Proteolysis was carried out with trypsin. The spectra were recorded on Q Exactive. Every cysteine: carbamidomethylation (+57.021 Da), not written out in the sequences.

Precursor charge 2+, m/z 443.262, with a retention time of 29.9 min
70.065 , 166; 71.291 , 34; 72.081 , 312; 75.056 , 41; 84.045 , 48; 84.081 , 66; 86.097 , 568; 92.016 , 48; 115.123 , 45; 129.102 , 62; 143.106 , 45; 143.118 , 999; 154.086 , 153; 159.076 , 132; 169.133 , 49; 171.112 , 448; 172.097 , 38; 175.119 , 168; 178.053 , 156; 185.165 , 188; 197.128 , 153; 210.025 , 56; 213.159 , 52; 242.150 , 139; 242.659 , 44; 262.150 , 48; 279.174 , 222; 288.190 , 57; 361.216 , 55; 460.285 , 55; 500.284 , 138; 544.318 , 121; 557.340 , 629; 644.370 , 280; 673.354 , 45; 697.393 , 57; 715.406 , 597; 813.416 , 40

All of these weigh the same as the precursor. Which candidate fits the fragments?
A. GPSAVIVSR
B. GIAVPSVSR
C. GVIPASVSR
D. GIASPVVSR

(D)
b and y ions with a match: 3 for A, 7 for B, 3 for C and 10 for D.

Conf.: 0.99
Annotated peaks:
mz,ion
143.118,a2
557.340,y5
715.406,y7
86.097,immonium L/I
171.112,b2
72.081,immonium V
644.370,y6
279.174,y5^2
175.119,y1
70.065,immonium P
197.128,internal PV
242.150,b3
159.076,internal AS
697.393,y7-H2O
460.285,y4
361.216,y3
169.133,internal PV-CO
262.150,y2